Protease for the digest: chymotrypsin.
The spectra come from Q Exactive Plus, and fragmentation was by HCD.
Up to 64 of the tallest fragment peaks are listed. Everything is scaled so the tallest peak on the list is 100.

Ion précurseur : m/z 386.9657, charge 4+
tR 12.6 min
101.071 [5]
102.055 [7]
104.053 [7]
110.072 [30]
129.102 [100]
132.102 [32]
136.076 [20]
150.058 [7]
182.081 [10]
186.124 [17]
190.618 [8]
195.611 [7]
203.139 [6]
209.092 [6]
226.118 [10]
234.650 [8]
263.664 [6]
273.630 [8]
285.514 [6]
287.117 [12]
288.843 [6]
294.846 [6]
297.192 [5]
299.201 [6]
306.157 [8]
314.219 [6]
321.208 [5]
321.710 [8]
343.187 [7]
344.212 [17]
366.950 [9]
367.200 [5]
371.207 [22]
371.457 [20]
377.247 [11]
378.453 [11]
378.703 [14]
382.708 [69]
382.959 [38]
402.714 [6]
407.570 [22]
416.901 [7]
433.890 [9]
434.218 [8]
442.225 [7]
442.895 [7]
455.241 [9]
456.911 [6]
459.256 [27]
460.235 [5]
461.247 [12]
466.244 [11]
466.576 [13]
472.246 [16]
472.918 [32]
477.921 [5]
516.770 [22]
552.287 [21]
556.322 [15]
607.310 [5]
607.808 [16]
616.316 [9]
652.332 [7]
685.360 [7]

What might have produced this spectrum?
#1 KGKQAN(+0.98)TEERKAAL - 98%

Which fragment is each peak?
imm(Q) (101.071), imm(E) (102.055), y1 (132.102), b2 (186.124), y2 (203.139), b3-NH3 (297.192), b3 (314.219), y6(2+) (344.212), prec-NH3(4+) (382.708), prec-NH3(4+) isotope (382.959), y8(2+) (459.256), y13(3+) (472.918), y9(2+) (516.770), y10(2+) (552.287), y11-H2O(2+) (607.310), y11-NH3(2+) (607.808), y11(2+) (616.316)

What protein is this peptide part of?
Gelsolin (GSN, P06396), residues 346 to 359.

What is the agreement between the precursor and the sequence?
The mass error is +1.2 ppm, as the calculated m/z is 386.9652.

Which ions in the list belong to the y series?
y1, y2, y6, y8, y9, y10, y11 and y13.

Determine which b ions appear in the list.
b2 and b3.